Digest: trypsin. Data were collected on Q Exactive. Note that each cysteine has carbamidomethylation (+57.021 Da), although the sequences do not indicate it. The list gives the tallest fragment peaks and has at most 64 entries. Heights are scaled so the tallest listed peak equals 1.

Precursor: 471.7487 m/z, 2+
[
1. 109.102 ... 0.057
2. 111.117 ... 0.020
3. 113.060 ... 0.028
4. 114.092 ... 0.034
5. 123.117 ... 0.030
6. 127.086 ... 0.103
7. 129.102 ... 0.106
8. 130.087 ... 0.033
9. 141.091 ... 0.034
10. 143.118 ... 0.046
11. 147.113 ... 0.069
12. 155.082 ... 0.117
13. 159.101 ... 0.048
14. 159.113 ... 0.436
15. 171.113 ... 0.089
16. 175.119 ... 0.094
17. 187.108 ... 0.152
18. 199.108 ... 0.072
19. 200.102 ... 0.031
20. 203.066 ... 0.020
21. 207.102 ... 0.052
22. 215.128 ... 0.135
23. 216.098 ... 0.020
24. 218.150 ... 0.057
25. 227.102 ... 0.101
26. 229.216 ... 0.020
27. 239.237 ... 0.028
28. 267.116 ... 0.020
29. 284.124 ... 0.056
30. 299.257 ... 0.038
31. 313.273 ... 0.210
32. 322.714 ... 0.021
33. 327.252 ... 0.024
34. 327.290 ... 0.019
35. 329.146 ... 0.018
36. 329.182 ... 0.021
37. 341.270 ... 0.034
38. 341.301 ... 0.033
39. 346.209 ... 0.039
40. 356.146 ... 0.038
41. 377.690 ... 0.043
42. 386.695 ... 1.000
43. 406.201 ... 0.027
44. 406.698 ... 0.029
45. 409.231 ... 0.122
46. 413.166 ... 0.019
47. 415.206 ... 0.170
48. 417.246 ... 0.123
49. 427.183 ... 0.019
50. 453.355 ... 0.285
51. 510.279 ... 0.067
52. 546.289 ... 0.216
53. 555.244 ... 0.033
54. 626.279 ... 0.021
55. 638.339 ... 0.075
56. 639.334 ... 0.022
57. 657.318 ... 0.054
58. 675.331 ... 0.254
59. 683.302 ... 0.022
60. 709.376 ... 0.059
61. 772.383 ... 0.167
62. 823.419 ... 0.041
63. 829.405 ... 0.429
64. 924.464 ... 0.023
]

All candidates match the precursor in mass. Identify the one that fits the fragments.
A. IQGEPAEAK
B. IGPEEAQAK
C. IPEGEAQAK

Best fit: B

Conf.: very strong
Identified fragments:
127.09	int GP-CO
129.10	y_1-H2O
130.09	y_1-NH3
143.12	a_2
147.11	y_1
155.08	int GP
171.11	b_2
199.11	int PE-CO
200.10	int AQ
218.15	y_2
227.10	int PE
284.12	int GPE
329.15	int EAQ
329.18	y_3-NH3
346.21	y_3
356.15	int PEE
377.69	y_7-H2O^2
386.70	y_7^2
406.20	y_8-H2O^2
413.17	int GPEE
415.21	y_8^2
417.25	y_4
427.18	int PEEA
546.29	y_5
555.24	int PEEAQ
626.28	int PEEAQA
657.32	y_6-H2O
675.33	y_6
772.38	y_7
829.41	y_8